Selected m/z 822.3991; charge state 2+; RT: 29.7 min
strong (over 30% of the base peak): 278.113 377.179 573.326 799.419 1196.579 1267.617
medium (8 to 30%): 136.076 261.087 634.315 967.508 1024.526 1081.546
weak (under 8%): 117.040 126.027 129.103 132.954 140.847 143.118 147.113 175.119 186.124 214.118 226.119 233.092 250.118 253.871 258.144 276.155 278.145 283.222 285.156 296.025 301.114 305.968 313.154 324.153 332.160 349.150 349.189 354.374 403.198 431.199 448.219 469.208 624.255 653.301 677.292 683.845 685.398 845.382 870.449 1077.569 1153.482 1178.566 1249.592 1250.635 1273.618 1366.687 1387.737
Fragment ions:
y(1) +K 147.113
y(2) +E 276.155
y(5) +PVT 573.326
y(7) +PE 799.419
y(8) +A 870.449
y(9) +P 967.508
y(10) +G 1024.526
y(11) +G 1081.546
y(12) +N(deam) 1196.579
y(13)++ +A 634.315
y(14) +V 1366.687
y(14)++ 683.845
b(2) +YN 278.113
b(3) +V 377.179
b(4) +A 448.219
b(7) +N(deam)GG 677.292
b(9) +PA 845.382
y(1)-H2O 129.103
y(2)-H2O 258.144
y(12)-H2O 1178.566
b(2)-NH3 261.087
b(4)-NH3 431.199
b(13)-H2O 1249.592
a(2) 250.118
a(3) 349.189
internal NV-CO 186.124
internal NV 214.118
internal GPA 226.119
internal NVA 285.156
internal AN(deam)GG 301.114
internal PEP 324.153
imm. Y 136.076
Possible sequences:
#1 YNVAN(deam)GGPAPEPVTEK: confident, 99%
Modified residues: deamidation on N5
Mass error: -0.1 ppm
Intensity explained: 82%
Backbone bonds with an ion: 11 of 15
Protein's organism: Paracoccus denitrificans
Neutral mass: 1642.784 Da

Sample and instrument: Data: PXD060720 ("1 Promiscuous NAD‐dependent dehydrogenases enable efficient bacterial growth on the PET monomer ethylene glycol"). Sample source (organism): Paracoccus denitrificans SD1. Sample details: material: cells. Digest: trypsin. The spectra come from Orbitrap Exploris 480, and fragmentation was by HCD.